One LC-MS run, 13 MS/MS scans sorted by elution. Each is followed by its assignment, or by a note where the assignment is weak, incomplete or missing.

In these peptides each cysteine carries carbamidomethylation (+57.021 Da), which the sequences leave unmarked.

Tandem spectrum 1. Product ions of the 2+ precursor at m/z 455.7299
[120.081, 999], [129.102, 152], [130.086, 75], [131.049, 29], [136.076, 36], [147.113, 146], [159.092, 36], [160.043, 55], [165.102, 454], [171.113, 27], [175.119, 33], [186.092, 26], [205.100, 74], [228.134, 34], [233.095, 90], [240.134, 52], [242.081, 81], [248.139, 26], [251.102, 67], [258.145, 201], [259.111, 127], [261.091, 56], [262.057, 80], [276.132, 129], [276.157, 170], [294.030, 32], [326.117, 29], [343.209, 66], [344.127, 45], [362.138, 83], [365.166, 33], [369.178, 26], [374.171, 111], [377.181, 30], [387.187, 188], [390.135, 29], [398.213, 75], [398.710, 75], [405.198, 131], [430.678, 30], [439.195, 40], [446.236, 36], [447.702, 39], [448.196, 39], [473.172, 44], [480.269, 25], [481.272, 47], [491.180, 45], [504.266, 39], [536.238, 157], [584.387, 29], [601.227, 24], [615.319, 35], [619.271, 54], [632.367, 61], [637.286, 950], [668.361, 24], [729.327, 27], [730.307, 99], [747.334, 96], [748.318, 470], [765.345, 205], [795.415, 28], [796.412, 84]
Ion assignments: 147.113 (y1) | 276.157 (y2) | 504.266 (y4) | 632.367 (y5) | 795.415 (y6) | 398.213 (y6^2) | 129.102 (y1-18) | 130.086 (y1-17) | 258.145 (y2-18) | 261.091 (b2-18) | 747.334 (b6-17) | 374.171 (b6-17^2) | 251.102 (a2) | 136.076 (imm. Y)
Best match: DYKDLEK, 0.99
Chemical formula: C40H63N9O15 | Precursor mass error: +1.0 ppm | Cleavages seen: 5 of 6 | From protein: Mitochondrial transcription rescue factor 1 (Mtres1, Q9CQF4)
Probably co-isolated: FQTMEEK (2+, m/z 456.71): 276.132 (b2) | 377.181 (b3) | 405.198 (y3) | 536.238 (y4) | 637.286 (y5) | 765.345 (y6)

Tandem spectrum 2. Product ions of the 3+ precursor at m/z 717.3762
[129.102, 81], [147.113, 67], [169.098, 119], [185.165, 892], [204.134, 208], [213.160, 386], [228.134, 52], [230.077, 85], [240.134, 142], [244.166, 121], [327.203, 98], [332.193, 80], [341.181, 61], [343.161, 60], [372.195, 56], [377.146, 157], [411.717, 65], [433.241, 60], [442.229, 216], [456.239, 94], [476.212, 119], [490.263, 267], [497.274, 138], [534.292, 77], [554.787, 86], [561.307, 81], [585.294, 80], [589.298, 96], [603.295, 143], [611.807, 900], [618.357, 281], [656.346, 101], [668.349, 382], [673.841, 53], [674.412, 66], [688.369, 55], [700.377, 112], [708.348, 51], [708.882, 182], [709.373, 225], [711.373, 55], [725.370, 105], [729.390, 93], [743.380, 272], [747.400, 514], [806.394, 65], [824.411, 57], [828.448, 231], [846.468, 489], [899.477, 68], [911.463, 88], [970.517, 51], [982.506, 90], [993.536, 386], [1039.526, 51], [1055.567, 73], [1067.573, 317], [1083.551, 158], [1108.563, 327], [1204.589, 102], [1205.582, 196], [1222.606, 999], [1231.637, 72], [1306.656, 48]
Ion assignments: 147.113 (y1) | 244.166 (y2) | 828.448 (y8) | 899.477 (y9) | 970.517 (y10) | 1067.573 (y11) | 534.292 (y11^2) | 656.346 (b8) | 743.380 (b9) | 372.195 (b9^2) | 911.463 (b11) | 456.239 (b11^2) | 982.506 (b12) | 1083.551 (b13) | 129.102 (y1-18) | 725.370 (b9-18) | 411.717 (b10-18^2) | 711.373 (parent-18^3) | 240.134 (internal-PAA) | 341.181 (internal-PAAT)
Best match: RAASAAGASPAATPAAPESGTIPK, 0.90
Chemical formula: C91H152N28O32 | Precursor mass error: -2.8 ppm | Cleavages seen: 10 of 23 | From protein: Alkyldihydroxyacetonephosphate synthase, peroxisomal (Agps, Q8C0I1)
Probably co-isolated: VINDFVEKGTQGK (2+, m/z 717.88): 204.134 (y2) | 213.160 (b2) | 327.203 (b3) | 332.193 (y3) | 433.241 (y4) | 442.229 (b4) | 490.263 (y5) | 589.298 (b5) | 618.357 (y6) | 688.369 (b6) | 747.400 (y7) | 846.468 (y8) | 993.536 (y9) | 1108.563 (y10) | 1222.606 (y11) | 1231.637 (b11)

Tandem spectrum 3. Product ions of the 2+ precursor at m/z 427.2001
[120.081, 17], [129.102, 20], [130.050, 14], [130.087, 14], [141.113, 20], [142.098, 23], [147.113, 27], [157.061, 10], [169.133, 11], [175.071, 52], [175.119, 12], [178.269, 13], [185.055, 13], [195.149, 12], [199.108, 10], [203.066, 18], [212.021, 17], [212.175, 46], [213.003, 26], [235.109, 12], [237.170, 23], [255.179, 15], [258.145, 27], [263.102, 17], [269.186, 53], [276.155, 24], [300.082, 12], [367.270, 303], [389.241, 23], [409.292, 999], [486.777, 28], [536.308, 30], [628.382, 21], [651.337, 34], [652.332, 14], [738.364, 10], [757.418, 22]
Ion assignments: 147.113 (y1) | 276.155 (y2) | 389.241 (y3) | 536.308 (y4) | 651.337 (y5) | 738.364 (y6) | 203.066 (b2) | 129.102 (y1-18) | 130.087 (y1-17) | 258.145 (y2-18) | 185.055 (b2-18) | 300.082 (b3-18) | 175.071 (a2) | 120.081 (imm. F)
Best match: DSDFLEK, 0.90
Chemical formula: C37H56N8O15 | Precursor mass error: -1.0 ppm | Cleavages seen: 6 of 6 | From protein: Acyl-coenzyme A diphosphatase NUDT19 (Nudt19, P11930)

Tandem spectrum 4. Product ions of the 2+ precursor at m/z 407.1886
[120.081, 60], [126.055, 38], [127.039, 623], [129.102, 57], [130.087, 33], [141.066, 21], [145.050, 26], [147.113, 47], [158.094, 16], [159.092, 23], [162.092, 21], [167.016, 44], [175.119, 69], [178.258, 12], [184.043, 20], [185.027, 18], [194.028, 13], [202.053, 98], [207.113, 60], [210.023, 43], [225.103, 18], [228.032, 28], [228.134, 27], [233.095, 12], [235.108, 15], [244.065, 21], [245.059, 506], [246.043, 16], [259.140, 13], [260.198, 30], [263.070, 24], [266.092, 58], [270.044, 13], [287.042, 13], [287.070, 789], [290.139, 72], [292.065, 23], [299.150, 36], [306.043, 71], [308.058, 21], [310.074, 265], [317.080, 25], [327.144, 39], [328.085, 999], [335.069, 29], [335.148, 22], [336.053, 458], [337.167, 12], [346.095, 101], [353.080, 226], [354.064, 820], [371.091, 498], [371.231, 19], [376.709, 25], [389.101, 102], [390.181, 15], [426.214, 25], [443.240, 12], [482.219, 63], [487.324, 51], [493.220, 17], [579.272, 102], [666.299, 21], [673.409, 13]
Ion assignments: 175.119 (y1) | 579.272 (y5) | 290.139 (y5^2) | 666.299 (y6) | 235.108 (b2) | 158.094 (y1-17) | 259.140 (y2-17) | 207.113 (a2) | 120.081 (imm. F)
Best match: FSSESTR, 0.80

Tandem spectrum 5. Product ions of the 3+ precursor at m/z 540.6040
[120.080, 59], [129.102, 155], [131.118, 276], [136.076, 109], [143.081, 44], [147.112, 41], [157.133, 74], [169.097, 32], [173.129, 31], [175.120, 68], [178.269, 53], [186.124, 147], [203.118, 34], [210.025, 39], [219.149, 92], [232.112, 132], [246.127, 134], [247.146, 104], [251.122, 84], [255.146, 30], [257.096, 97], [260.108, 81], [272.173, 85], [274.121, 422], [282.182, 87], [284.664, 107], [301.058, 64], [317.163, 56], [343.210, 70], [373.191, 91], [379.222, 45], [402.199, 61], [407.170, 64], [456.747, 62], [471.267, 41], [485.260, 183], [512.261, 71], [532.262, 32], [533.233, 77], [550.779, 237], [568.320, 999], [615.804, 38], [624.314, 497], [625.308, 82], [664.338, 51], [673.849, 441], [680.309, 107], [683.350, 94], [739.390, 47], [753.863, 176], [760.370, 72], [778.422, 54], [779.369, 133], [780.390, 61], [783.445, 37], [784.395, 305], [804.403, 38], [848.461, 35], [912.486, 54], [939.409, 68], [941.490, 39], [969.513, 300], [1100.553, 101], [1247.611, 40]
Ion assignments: 175.120 (y1) | 272.173 (y2) | 343.210 (y3) | 471.267 (y4) | 568.320 (y5) | 284.664 (y5^2) | 683.350 (y6) | 784.395 (y7) | 912.486 (y8) | 456.747 (y8^2) | 969.513 (y9) | 485.260 (y9^2) | 1100.553 (y10) | 550.779 (y10^2) | 1247.611 (y11) | 624.314 (y11^2) | 673.849 (y12^2) | 753.863 (y13^2) | 274.121 (b2) | 373.191 (b3) | 255.146 (y2-17) | 615.804 (y11-17^2) | 246.127 (a2) | 169.097 (internal-AP) | 186.124 (internal-GK) | 219.149 (internal-VF-28) | 232.112 (internal-CV-28) | 247.146 (internal-VF) | 260.108 (internal-CV) | 317.163 (internal-MGK) | 402.199 (internal-GKTD) | 120.080 (imm. F)
Best match: LCVFMGKTDPQAPR, 0.99
Chemical formula: C70H114N20O20S2 | Precursor mass error: -3.6 ppm | Cleavages seen: 13 of 13

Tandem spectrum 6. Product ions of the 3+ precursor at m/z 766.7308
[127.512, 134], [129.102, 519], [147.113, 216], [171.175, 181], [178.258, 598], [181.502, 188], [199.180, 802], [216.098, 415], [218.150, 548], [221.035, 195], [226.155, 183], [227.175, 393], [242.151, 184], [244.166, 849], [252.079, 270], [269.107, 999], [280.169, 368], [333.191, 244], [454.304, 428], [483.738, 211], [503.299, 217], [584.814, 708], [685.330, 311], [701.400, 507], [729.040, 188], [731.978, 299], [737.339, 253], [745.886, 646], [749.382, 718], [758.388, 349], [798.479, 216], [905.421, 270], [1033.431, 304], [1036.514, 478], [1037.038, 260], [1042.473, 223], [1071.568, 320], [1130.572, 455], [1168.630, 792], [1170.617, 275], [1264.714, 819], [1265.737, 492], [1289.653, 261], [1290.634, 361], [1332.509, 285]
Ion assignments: 147.113 (y1) | 218.150 (y2) | 1071.568 (y10) | 1168.630 (y11) | 584.814 (y11^2) | 1036.514 (y18^2) | 729.040 (y19^3) | 227.175 (b2) | 1130.572 (b9) | 129.102 (y1-18) | 199.180 (a2)
Best match: IIEQCLNKMPPGEIKVDDAK, 0.90
Chemical formula: C99H168N26O32S2 | Precursor mass error: -2.3 ppm | Cleavages seen: 6 of 19 | From protein: NADH dehydrogenase [ubiquinone] iron-sulfur protein 2, mitochondrial (Ndufs2, Q91WD5)

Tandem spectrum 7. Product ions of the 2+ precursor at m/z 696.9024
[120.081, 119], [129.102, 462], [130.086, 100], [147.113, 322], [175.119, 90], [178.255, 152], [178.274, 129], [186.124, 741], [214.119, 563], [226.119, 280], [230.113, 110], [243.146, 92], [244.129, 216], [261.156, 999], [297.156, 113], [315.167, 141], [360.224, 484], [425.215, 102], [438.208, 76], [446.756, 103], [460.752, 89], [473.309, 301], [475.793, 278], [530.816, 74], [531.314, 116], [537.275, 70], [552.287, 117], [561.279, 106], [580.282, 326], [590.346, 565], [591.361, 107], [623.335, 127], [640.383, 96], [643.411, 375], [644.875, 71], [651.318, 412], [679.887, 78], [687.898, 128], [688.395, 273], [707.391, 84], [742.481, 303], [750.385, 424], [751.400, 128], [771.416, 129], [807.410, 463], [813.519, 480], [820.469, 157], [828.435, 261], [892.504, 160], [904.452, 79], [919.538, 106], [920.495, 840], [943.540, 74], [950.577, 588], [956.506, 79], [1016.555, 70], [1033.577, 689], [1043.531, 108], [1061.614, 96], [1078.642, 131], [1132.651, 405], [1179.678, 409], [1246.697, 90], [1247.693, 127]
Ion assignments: 147.113 (y1) | 261.156 (y2) | 360.224 (y3) | 473.309 (y4) | 552.287 (b4) | 920.495 (b8) | 460.752 (b8^2) | 1033.577 (b9) | 1132.651 (b10) | 1246.697 (b11) | 129.102 (y1-18) | 130.086 (y1-17) | 243.146 (y2-18) | 244.129 (y2-17) | 1016.555 (b9-17) | 892.504 (a8) | 687.898 (parent-18^2) | 688.395 (parent-17^2) | 120.081 (imm. F) | 1247.693 (b11 isotope)
Best match: TFFRISAPLVNK, 0.90
Chemical formula: C66H105N17O16 | Precursor mass error: -1.6 ppm | Cleavages seen: 5 of 11 | From protein: Coenzyme Q-binding protein COQ10 homolog B, mitochondrial (Coq10b, Q3THF9)

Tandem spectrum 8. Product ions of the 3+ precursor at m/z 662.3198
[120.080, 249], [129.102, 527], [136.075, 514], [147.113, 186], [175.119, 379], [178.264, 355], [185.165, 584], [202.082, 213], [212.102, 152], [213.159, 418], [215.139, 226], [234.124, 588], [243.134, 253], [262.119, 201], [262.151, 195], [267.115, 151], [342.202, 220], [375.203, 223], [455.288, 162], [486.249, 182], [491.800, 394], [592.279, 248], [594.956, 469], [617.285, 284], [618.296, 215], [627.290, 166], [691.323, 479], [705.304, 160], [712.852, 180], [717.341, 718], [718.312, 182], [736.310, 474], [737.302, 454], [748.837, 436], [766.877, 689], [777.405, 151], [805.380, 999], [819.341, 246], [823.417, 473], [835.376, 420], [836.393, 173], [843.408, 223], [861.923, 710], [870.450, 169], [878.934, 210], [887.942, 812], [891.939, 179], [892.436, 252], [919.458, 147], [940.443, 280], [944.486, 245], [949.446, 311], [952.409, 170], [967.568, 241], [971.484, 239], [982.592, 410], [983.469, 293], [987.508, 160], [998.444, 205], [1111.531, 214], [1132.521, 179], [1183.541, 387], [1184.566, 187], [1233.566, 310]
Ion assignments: 175.119 (y1) | 262.151 (y2) | 736.310 (y6) | 835.376 (y7) | 998.444 (y8) | 375.203 (b3) | 987.508 (b9) | 136.075 (imm. Y)
Best match: KM(+15.99)VIWGANAYVTEEDSR, 0.90; or NFILDQCNVYNSGQRR isolated at M+1, 0.05
More than one peptide fits the precursor and some of the fragments.
Chemical formula: C86H133N23O29S | Precursor mass error: +0.8 ppm | Cleavages seen: 6 of 16 | From protein: Serine hydrolase BPHL (Bphl, Q8R164)
Probably co-isolated: VLELVSITANKNTCPGDR (3+, m/z 663.01): 213.159 (b2) | 342.202 (b3) | 455.288 (b4) | 819.341 (y7) | 1132.521 (y10) | 1233.566 (y11)

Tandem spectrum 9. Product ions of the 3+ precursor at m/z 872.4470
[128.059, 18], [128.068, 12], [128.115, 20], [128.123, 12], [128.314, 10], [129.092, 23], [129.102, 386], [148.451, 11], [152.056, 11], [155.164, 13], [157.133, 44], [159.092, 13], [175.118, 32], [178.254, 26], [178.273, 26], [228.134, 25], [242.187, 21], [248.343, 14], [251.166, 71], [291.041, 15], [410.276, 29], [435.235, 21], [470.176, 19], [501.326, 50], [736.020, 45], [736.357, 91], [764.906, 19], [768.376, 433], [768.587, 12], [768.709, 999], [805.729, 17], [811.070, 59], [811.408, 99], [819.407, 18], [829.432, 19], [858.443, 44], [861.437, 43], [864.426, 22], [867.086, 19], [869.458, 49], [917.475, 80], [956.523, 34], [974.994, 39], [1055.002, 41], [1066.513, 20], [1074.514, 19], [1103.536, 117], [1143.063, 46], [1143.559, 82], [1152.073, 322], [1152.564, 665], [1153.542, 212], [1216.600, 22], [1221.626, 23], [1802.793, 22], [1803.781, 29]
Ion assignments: 175.118 (y1) | 501.326 (y4) | 251.166 (y4^2) | 917.475 (y17^2) | 974.994 (y18^2) | 1055.002 (y19^2) | 1103.536 (y20^2) | 1152.073 (y21^2) | 768.376 (y21^3) | 811.070 (y22^3) | 410.276 (b4) | 1143.063 (b22^2) | 858.443 (y8-17) | 1143.559 (y21-17^2) | 157.133 (a2) | 768.709 (y21^3 isotope) | 811.408 (y22^3 isotope)
Best match: ALKPPCDLSMQSVEIAGTTDGIRR, 0.90
Chemical formula: C109H187N33O37S2 | Precursor mass error: -0.6 ppm | Cleavages seen: 9 of 23 | From protein: Long-chain-fatty-acid--CoA ligase 1 (Acsl1, P41216)

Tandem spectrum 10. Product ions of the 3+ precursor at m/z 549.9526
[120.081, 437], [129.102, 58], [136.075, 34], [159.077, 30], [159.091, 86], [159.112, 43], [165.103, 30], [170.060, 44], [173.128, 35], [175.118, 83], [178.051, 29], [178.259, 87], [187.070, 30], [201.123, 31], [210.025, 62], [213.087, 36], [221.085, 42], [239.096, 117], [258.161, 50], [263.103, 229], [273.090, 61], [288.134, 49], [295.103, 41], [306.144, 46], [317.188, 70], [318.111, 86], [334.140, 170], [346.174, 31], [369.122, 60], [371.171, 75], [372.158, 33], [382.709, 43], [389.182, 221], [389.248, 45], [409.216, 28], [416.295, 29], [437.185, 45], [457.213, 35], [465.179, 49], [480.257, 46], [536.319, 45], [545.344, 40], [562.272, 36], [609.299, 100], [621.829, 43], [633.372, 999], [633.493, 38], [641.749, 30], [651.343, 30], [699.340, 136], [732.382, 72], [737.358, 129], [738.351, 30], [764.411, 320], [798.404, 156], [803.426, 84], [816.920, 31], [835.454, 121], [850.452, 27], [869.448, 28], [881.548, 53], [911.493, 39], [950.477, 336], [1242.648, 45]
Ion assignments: 175.118 (y1) | 409.216 (y3) | 480.257 (y4) | 609.299 (y5) | 737.358 (y6) | 850.452 (y7) | 457.213 (b4) | 699.340 (b6) | 798.404 (b7) | 911.493 (b8) | 258.161 (a2) | 288.134 (internal-AFS-18) | 306.144 (internal-AFS) | 120.081 (imm. F)
Best match: RENGLEVLQEAFSR, 0.99
Chemical formula: C70H114N22O24 | Precursor mass error: -1.0 ppm | Cleavages seen: 8 of 13 | From protein: DnaJ heat shock protein family (Hsp40) member C13 (Dnajc13, D4AFX7)
Probably co-isolated: FDAMPFTLR (2+, m/z 549.27): 263.103 (b2) | 334.140 (b3) | 389.248 (y3) | 465.179 (b4) | 536.319 (y4) | 633.372 (y5) | 764.411 (y6) | 950.477 (y8)

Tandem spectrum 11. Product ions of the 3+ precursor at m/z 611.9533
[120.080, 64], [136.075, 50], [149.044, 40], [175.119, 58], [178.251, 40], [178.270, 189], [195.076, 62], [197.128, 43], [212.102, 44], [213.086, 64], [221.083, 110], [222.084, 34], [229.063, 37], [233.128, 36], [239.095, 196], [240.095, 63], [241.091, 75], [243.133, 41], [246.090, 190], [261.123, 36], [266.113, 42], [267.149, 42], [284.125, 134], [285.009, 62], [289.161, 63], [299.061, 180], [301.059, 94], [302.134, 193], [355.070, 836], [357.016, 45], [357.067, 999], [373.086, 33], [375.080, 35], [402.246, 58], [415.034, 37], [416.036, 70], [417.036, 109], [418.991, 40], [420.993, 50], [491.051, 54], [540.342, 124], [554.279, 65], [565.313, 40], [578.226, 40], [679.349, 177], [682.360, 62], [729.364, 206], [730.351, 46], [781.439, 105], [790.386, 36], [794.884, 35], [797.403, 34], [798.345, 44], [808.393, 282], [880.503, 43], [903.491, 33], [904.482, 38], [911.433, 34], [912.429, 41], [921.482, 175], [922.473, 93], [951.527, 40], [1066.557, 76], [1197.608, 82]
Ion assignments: 175.119 (y1) | 682.360 (y5) | 781.439 (y6) | 880.503 (y7) | 951.527 (y8) | 1066.557 (y9) | 1197.608 (y10) | 729.364 (y12^2) | 794.884 (y13^2) | 246.090 (b2) | 229.063 (b2-17) | 136.075 (imm. Y)
Best match: MNMPYMDAVVHEIQR, 0.90
Chemical formula: C78H124N22O23S3 | Precursor mass error: +0.5 ppm | Cleavages seen: 9 of 14 | From protein: Cytochrome P450 2E1 (Cyp2e1, Q05421)

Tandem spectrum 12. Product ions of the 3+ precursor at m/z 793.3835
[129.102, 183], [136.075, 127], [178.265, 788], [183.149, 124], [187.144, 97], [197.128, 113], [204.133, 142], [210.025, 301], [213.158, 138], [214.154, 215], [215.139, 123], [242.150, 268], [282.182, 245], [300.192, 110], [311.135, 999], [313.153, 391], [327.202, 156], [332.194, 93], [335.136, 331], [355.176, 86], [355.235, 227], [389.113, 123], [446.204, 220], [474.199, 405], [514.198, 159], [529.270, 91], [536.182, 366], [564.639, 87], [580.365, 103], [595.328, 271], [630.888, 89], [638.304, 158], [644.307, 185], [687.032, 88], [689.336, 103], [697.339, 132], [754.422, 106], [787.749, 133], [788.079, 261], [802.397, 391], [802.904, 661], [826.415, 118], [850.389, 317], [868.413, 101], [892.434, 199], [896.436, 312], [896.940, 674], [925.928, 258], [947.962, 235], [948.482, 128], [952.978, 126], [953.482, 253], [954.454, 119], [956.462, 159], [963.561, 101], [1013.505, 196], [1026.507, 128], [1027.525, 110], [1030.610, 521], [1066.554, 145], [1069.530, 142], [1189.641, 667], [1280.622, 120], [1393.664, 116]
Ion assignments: 638.304 (y4) | 850.389 (y6) | 1393.664 (y11) | 697.339 (y11^2) | 802.397 (y13^2) | 896.436 (y15^2) | 952.978 (y16^2) | 311.135 (b3) | 474.199 (b4) | 644.307 (b6) | 446.204 (a4) | 136.075 (imm. Y) | 802.904 (y13^2 isotope) | 953.482 (y16^2 isotope)
Best match: (-17.03)-QAQYLGMPINGPFKPDHYRY, 0.90
Chemical formula: C111H156N28O29S | Precursor mass error: -1.1 ppm | Cleavages seen: 8 of 19

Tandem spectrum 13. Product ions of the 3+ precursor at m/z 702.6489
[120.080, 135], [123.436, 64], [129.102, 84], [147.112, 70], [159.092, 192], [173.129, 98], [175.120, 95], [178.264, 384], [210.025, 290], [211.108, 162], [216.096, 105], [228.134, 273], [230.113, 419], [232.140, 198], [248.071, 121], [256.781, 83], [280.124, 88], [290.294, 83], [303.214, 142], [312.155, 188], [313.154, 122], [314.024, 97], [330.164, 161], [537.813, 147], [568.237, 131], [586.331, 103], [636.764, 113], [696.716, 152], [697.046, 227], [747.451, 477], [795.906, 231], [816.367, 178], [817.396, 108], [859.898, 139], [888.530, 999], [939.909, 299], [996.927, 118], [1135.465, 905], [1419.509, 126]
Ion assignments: 175.120 (y1) | 232.140 (y2) | 1135.465 (y9) | 568.237 (y9^2) | 636.764 (y10^2) | 816.367 (y13^2) | 859.898 (y14^2) | 939.909 (y15^2) | 996.927 (y16^2) | 228.134 (b2) | 211.108 (b2-17) | 817.396 (b7-17) | 120.080 (imm. F) | 159.092 (imm. W)
Best match: LNCSLFVHPWDMQMDGR, 0.99
Chemical formula: C91H136N26O26S3 | Precursor mass error: -1.5 ppm | Cleavages seen: 8 of 16 | From protein: 2-amino-3-carboxymuconate-6-semialdehyde decarboxylase (Acmsd, Q8R519)

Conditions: Derived from Mus musculus. Conditions of this sample: material: kidney; time: adult; extract: 80S ribosome (monosome) proteins. Enzyme used for proteolysis: trypsin. Mass spectrometer: Orbitrap Fusion Lumos. Fragmentation method: HCD.